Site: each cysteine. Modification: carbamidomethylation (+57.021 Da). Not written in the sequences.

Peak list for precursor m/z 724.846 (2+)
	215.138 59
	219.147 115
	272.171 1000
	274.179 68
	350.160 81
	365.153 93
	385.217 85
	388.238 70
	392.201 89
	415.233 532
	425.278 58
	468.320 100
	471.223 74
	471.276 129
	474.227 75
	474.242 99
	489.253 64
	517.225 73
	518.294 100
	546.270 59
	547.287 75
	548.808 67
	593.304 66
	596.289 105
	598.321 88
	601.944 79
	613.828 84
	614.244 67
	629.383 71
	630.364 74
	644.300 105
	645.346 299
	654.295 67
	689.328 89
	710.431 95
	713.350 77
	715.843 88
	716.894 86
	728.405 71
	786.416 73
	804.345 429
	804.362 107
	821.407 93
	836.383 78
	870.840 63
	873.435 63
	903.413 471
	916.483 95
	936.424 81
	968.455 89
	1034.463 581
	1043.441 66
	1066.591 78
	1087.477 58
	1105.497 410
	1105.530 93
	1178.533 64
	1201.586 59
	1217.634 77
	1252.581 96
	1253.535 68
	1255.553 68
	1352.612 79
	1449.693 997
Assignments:
m/z 272.17: y2+
m/z 415.23: b4+
m/z 474.23: y4+
m/z 546.27: b5+
m/z 645.35: b6+
m/z 689.33: y6+
m/z 715.84: precursor-H2O++
m/z 804.35: y7+
m/z 903.41: y8+
m/z 1034.46: y9+
m/z 1087.48: y10-H2O+
m/z 1105.50: y10+
m/z 1252.58: y11+
Top hit: PVFAMVDTNSDPR (99%)
Molecular formula: C62H97N17O21S
Calculated mass: 1447.6766 Da
Bonds covered: 8 of 12
Taxon: Flavobacterium johnsoniae

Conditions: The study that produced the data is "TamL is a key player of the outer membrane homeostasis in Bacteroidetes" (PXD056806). The biological material was derived from Flavobacterium johnsoniae. The sample: medium: CYE medium. Proteins were digested with trypsin. MS used: timsTOF Pro.